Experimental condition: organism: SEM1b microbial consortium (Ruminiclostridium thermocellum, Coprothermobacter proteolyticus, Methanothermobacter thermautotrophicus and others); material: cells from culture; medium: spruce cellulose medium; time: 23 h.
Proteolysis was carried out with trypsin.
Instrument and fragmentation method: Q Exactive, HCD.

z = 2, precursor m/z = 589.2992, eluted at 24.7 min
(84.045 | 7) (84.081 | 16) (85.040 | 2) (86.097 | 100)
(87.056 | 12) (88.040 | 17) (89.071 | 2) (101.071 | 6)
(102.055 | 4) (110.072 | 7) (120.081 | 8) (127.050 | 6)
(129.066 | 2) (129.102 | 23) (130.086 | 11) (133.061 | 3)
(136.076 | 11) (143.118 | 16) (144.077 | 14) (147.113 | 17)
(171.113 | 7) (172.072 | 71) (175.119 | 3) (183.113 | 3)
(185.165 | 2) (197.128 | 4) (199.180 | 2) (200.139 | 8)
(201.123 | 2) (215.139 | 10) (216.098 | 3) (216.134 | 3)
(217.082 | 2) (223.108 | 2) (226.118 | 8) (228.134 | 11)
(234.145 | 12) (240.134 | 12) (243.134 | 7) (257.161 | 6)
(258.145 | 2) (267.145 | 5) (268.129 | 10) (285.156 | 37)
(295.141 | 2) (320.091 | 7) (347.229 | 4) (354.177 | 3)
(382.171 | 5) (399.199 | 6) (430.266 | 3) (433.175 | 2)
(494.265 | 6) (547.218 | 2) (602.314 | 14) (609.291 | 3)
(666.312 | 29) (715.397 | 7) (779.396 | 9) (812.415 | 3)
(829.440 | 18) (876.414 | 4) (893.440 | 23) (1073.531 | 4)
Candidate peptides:
1) NGINIGDM(ox)ISK, high
PTMs: oxidation on M8
Molecular formula: C48H84N14O18S
Mass error: +2.5 ppm
Share of listed intensity explained: 81%
Bond coverage: 9 of 10
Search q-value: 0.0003
Taxon: Acetivibrio thermocellus
Interpreted peaks:
(84.045 | 7)(?) (84.081 | 16)(imm(K-NH3)) (85.040 | 2)(?) (86.097 | 100)(imm(L/I))
(87.056 | 12)(a1) (88.040 | 17)(imm(D)) (89.071 | 2)(?) (101.071 | 6)(?)
(102.055 | 4)(?) (110.072 | 7)(?) (120.081 | 8)(?) (127.050 | 6)(?)
(129.066 | 2)(?) (129.102 | 23)(y1-H2O) (130.086 | 11)(y1-NH3) (133.061 | 3)(?)
(136.076 | 11)(?) (143.118 | 16)(int(GI-CO)) (144.077 | 14)(a2) (147.113 | 17)(y1)
(171.113 | 7)(int(GI)) (172.072 | 71)(b2) (175.119 | 3)(?) (183.113 | 3)(int(IS-H2O))
(185.165 | 2)(?) (197.128 | 4)(?) (199.180 | 2)(?) (200.139 | 8)(int(IN-CO))
(201.123 | 2)(int(IS)) (215.139 | 10)(?) (216.098 | 3)(?) (216.134 | 3)(y2-H2O)
(217.082 | 2)(?) (223.108 | 2)(?) (226.118 | 8)(?) (228.134 | 11)(int(IN))
(234.145 | 12)(y2) (240.134 | 12)(?) (243.134 | 7)(?) (257.161 | 6)(a3)
(258.145 | 2)(?) (267.145 | 5)(b3-H2O) (268.129 | 10)(b3-NH3) (285.156 | 37)(b3)
(295.141 | 2)(?) (320.091 | 7)(int(GDM(ox))) (347.229 | 4)(y3) (354.177 | 3)(?)
(382.171 | 5)(b4-NH3) (399.199 | 6)(b4) (430.266 | 3)(y4-CH4SO) (433.175 | 2)(int(IGDM(ox)))
(494.265 | 6)(y4) (547.218 | 2)(?) (602.314 | 14)(y6-CH4SO) (609.291 | 3)(y5)
(666.312 | 29)(y6) (715.397 | 7)(y7-CH4SO) (779.396 | 9)(y7) (812.415 | 3)(?)
(829.440 | 18)(y8-CH4SO) (876.414 | 4)(y8-NH3) (893.440 | 23)(y8) (1073.531 | 4)(?)